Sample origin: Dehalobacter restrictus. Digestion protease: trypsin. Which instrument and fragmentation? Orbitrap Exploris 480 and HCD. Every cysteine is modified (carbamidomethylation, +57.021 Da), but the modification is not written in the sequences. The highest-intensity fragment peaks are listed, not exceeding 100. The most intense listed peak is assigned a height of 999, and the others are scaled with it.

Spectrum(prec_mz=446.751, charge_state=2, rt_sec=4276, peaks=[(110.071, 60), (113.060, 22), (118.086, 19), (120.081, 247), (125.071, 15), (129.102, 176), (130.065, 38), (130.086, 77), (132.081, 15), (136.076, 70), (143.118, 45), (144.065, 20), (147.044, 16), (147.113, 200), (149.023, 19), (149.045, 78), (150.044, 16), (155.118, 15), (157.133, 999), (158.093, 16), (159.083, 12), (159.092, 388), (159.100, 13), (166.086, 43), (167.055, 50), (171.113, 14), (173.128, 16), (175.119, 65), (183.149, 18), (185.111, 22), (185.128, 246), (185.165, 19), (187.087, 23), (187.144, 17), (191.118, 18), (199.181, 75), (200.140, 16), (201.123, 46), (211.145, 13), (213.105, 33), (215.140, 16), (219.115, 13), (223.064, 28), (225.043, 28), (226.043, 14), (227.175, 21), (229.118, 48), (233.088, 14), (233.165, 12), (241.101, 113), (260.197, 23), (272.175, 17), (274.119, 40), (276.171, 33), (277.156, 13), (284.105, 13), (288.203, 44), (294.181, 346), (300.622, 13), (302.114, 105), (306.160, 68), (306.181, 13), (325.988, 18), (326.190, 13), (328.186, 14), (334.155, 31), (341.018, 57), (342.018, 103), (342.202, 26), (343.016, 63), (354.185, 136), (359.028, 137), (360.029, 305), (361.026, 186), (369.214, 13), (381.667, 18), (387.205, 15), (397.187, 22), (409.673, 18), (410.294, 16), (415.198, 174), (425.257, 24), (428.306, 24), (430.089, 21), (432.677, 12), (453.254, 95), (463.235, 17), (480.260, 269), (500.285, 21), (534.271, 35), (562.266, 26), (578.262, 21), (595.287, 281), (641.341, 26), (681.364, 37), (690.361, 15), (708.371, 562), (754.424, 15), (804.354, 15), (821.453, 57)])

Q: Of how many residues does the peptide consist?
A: 7 residues in total.

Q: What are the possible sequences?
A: ALLDWFK
ID confidence: 99%

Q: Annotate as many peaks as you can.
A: {"120.081": "F immonium", "129.102": "y1-H2O", "130.086": "y1-NH3", "147.113": "y1", "157.133": "a2", "159.092": "W immonium", "185.128": "b2", "199.181": "internal-LL-CO", "201.123": "internal-LD-CO", "227.175": "internal-LL", "229.118": "internal-LD", "274.119": "internal-DW-CO", "276.171": "y2-H2O", "277.156": "y2-NH3", "294.181": "y2", "302.114": "internal-DW", "306.160": "internal-WF-CO", "334.155": "internal-WF", "342.202": "internal-LLD", "415.198": "internal-LDW", "463.235": "y3-NH3", "480.260": "y3", "562.266": "internal-LDWF", "578.262": "y4-NH3", "595.287": "y4", "690.361": "y5-H2O", "708.371": "y5", "821.453": "y6"}

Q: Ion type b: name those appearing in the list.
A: b2.

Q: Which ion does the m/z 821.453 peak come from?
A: You are looking at y6 at m/z 821.453, which corresponds to the last 6 residues (LLDWFK), charge 1+.

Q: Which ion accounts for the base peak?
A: The peak at m/z 157.133 is the ion a2, which here means the first 2 residues (AL), charge 1+, minus CO.

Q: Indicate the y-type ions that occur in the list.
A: y1, y2, y3, y4, y5 and y6.